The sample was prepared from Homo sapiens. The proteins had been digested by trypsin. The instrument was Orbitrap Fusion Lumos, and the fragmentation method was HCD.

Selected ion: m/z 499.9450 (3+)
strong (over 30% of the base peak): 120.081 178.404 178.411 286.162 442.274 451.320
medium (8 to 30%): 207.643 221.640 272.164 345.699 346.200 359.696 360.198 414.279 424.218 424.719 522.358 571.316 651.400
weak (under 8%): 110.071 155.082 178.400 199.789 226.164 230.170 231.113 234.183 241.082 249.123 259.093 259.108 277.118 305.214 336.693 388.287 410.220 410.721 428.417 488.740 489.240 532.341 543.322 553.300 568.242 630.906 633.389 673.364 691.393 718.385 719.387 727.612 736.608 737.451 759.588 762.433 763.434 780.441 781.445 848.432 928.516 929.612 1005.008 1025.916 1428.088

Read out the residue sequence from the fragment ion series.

The neutral mass calculated from the precursor m/z 499.9450 and charge 3+ is 1496.813 Da.

y ions: C-terminus first, starting mass water plus a proton (19.018):
y1 451.320: +432.302 = K(+304.21)
y2 522.358: +71.038 = A
y3 651.400: +129.042 = E
y4 780.441: +129.041 = E
Step from the last y ion to MH+: 717.38 = a gap (residues unknown)

b series, N-terminal residue first, counted from a proton (1.007):
b1 442.274: +441.267 = H with the terminal +304.21
b2 571.316: +129.042 = E
b3 718.385: +147.069 = F

[+304.2071]-HEFEEAK[+304.2071] matches; calculated mass 1496.812 Da.

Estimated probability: 0.99
Peak labels: {"immonium H": 110.071, "immonium F": 120.081, "b1 2+": 221.640, "y1 2+": 226.164, "int. EE-H2O": 241.082, "int. EF-CO": 249.123, "int. EE": 259.093, "int. EF-H2O": 259.108, "int. EF": 277.118, "b2 2+": 286.162, "whole tag": 305.214, "b3 2+": 359.696, "a1": 414.279, "b4 2+": 424.218, "b1": 442.274, "y1": 451.320, "b5 2+": 488.740, "y2": 522.358, "a2": 543.322, "b2": 571.316, "y3-H2O": 633.389, "y3": 651.400, "b3": 718.385, "y4-H2O": 762.433, "y4": 780.441}